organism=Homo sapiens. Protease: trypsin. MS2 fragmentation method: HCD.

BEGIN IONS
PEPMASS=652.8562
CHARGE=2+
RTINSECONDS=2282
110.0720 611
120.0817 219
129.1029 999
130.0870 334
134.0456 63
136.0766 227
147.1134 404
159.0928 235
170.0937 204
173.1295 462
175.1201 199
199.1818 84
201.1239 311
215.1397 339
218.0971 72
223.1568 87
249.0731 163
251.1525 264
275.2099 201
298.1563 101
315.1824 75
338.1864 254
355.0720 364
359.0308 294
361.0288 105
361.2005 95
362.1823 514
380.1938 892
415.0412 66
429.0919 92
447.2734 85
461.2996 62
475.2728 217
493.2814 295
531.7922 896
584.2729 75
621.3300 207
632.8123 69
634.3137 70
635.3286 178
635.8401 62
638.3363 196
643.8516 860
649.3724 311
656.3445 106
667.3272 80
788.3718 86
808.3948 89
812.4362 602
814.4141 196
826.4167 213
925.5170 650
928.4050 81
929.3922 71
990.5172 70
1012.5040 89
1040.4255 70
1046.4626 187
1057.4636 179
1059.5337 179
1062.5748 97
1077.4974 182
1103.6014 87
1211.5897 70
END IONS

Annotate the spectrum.
147.1134  y1 +K
275.2099  y2 +K
649.3724  y5 +STW
812.4362  y6 +Y
925.5170  y7 +L
1062.5748  y8 +H
531.7922  y8²⁺
380.1938  b3 +ELH
493.2814  b4 +L
656.3445  b5 +Y
129.1029  y1-H2O
130.0870  y1-NH3
362.1823  b3-H2O
475.2728  b4-H2O
638.3363  b5-H2O
826.4167  b7-H2O
1012.5040  b8-H2O
215.1397  a2
643.8516  prec-H2O²⁺
223.1568  internal LH-CO
251.1525  internal LH
315.1824  internal WK
110.0720  imm(H)
136.0766  imm(Y)
159.0928  imm(W)

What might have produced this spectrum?
1. ELHLYSTWKK (99%)

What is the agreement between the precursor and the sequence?
The error is +4.1 ppm, given a calculated m/z of 652.8535.

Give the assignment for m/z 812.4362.
The identity of the m/z 812.4362 peak is y6: the last 6 residues (YSTWKK), charge 1+.